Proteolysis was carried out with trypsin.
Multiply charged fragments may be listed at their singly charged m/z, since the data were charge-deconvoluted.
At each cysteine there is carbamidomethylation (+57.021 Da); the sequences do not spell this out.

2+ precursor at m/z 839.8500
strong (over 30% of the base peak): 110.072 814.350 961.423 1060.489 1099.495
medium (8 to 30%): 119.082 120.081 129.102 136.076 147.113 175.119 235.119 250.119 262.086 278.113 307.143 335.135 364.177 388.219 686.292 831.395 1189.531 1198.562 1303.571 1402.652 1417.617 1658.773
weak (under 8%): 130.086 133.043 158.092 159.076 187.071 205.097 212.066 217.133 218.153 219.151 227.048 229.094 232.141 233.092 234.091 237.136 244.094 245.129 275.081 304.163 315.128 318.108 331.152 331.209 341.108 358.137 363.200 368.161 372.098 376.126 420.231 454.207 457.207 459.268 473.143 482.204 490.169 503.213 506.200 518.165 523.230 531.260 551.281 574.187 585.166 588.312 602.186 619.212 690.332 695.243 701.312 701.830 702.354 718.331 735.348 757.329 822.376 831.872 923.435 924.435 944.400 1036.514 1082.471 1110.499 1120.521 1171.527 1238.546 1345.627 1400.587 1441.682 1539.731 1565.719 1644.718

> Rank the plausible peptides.
TCNNEVFGAYCSTR
Reliability: 99%
Alternative assignments: nothing close

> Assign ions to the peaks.
175.12 y1, 363.20 y3, 523.23 y4, 686.29 y5, 757.33 y6, 814.35 y7, 961.42 y8, 1060.49 y9, 1189.53 y10, 1303.57 y11, 1417.62 y12, 262.09 b2, 376.13 b3, 490.17 b4, 619.21 b5, 158.09 y1-17, 506.20 y4-17, 944.40 y8-17, 1171.53 y10-18, 1400.59 y12-17, 473.14 b4-17, 602.19 b5-17, 234.09 a2, 358.14 int(NNE), 457.21 int(NNEV), 518.17 int(CNNE), 120.08 Imm-F, 133.04 Imm-C(cam), 136.08 Imm-Y

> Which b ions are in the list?
b2, b3, b4 and b5.